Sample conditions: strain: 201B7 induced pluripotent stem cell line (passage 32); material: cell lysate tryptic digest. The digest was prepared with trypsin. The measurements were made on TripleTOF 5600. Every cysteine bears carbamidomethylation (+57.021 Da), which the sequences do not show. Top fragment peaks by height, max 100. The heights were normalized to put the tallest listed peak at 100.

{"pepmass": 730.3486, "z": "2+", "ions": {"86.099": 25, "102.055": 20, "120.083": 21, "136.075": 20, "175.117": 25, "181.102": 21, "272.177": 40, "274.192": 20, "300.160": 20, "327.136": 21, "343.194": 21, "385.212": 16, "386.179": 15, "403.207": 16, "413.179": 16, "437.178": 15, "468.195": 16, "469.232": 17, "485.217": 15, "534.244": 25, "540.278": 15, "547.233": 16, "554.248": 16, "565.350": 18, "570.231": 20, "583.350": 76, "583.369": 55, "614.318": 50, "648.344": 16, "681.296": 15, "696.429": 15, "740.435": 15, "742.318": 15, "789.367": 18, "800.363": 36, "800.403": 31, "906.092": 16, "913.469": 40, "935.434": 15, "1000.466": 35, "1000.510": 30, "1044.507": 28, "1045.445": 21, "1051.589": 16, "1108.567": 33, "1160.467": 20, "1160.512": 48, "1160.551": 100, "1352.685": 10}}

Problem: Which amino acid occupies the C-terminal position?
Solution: R, that is, arginine.

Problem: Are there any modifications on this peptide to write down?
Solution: No modifications to list.

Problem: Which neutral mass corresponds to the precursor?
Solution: 1458.683 Da, the result of (m/z minus 1.00728) times 2.

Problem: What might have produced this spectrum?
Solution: LWCSLADYYIR (secure)

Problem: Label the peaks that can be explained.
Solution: {"175.117": "y(1) +R", "614.318": "y(4) +YYI", "800.403": "y(6) +AD", "913.469": "y(7) +L", "1000.510": "y(8) +S", "1160.551": "y(9) +C", "547.233": "b(4)", "272.177": "a(2)", "86.099": "L/I immonium", "136.075": "Y immonium"}

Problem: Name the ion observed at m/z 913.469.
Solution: mz=913.469; ion=y(7); description=the last 7 residues (LADYYIR), charge 1+

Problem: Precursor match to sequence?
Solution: m/z (calc) = 730.3556; error = -9.5 ppm.